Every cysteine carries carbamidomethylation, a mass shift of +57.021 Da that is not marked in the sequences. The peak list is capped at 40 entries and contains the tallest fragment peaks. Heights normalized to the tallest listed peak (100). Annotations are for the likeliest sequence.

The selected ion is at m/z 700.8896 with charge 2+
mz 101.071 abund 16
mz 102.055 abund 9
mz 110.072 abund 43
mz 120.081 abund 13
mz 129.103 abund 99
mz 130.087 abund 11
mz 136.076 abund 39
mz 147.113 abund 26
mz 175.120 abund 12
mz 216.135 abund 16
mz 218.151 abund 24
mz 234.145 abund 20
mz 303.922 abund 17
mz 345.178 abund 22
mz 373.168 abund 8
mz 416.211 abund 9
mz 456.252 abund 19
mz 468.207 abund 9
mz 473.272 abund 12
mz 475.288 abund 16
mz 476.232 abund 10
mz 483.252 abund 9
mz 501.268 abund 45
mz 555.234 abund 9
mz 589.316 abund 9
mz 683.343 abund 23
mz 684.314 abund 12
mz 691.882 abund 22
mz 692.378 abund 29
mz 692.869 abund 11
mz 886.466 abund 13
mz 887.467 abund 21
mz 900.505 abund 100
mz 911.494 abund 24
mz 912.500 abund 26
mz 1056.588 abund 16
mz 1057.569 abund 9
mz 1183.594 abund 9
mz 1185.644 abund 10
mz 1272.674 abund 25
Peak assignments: 147.113 = y1 +K; 218.151 = y2 +A; 476.232 = y4 +EE; 589.316 = y5 +L; 900.505 = y8 +PTI; 1056.588 = y10 +GV; 1185.644 = y11 +E; 1272.674 = y12 +S; 216.135 = b2 +KS; 345.178 = b3 +E; 501.268 = b5 +GV; 129.103 = y1-H2O; 130.087 = y1-NH3; 483.252 = b5-H2O; 473.272 = a5; 691.882 = precursor-H2O++; 692.378 = precursor-NH3++; 102.055 = imm E
Best candidate: KSEGVPTILEEAK (confidence 0.99)
Theoretical neutral mass: 1399.7559 Da | Matched intensity: 57% | Bonds covered: 8 of 12 | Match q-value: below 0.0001 | Protein match: Protein diaphanous homolog 1 (Diaph1, O08808) | Precursor neutral mass: 1399.765 Da | Residues whose order the peaks leave open: G4-V5, P6-I8

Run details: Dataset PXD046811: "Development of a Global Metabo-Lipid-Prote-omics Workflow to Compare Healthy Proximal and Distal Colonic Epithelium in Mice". The sample is from Mus musculus. The sample: genotype: wild type; health: healthy. Proteolytic enzyme: trypsin. Acquisition details: instrument Q Exactive HF-X, fragmentation HCD.